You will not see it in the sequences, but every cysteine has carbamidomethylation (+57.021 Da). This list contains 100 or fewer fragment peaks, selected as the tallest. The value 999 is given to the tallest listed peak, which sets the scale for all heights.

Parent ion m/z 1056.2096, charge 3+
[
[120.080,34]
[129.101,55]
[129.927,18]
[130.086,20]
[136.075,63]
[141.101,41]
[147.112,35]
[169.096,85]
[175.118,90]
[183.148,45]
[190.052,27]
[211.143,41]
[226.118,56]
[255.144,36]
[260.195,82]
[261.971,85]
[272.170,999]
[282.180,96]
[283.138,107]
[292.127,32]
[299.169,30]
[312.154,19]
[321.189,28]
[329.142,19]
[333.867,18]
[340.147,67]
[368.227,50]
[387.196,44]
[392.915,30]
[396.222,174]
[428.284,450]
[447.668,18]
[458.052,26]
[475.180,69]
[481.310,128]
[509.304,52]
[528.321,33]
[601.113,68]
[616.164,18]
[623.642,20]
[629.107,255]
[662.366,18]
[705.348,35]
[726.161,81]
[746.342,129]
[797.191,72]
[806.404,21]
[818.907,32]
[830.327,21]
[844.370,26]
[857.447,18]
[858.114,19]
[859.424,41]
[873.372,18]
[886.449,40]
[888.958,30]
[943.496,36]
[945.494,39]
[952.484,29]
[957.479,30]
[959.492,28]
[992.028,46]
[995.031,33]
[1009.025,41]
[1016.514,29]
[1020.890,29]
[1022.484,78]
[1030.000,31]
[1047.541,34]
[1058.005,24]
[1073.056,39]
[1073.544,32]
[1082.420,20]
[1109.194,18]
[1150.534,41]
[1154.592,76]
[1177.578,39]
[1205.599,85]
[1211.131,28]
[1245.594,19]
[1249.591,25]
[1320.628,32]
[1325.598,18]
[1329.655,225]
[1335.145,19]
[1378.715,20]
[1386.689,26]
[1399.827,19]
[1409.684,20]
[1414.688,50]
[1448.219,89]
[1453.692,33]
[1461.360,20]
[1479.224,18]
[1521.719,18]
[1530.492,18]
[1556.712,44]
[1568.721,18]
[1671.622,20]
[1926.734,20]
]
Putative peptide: LPQGLPAHPRPVTAYDGFVQYIPFDDPR
Match confidence: 99%
Modifications: none | Theoretical neutral mass: 3165.6036 Da | Precursor mass error: +1.1 ppm | Explained intensity: 56% | Bond coverage: 15 of 27 | Residues whose order the peaks leave open: L1-P2, P6-A7, H8-Y15, G17-F18, P23-D25
Peak assignments:
120.080,F immonium
136.075,Y immonium
141.101,PA-CO internal
169.096,PA internal
175.118,y1
183.148,a2
211.143,b2
226.118,PQ internal
255.144,y2-NH3
272.170,y2
282.180,LPA internal
283.138,PQG internal
292.127,QY internal
299.169,QGL internal
321.189,b3-H2O
368.227,a4
387.196,y3
396.222,b4
475.180,PFDD internal
481.310,a5
509.304,b5
746.342,y6
857.447,b16^2
859.424,y7
959.492,b18^2
1009.025,b19^2
1022.484,y8
1073.056,b20^2
1150.534,y9
1154.592,b21^2
1211.131,b22^2
1245.594,y21^2
1249.591,y10
1320.628,y23-H2O^2
1329.655,y23^2
1414.688,y25^2
1448.219,b26^2
1453.692,y12
1568.721,y13

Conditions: The sample was sourced from Homo sapiens. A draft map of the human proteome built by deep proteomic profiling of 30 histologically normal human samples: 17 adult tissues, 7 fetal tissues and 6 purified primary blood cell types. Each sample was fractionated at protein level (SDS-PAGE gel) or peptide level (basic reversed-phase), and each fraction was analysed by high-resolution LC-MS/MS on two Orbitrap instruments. The sample: clinical group: histologically normal; time: fetal; material: testis; extract: basic reversed-phase peptide fractionation; method: basic reversed-phase fractionation, LTQ Orbitrap Elite; fraction: 17. Proteolysis: trypsin. Fragmented using HCD.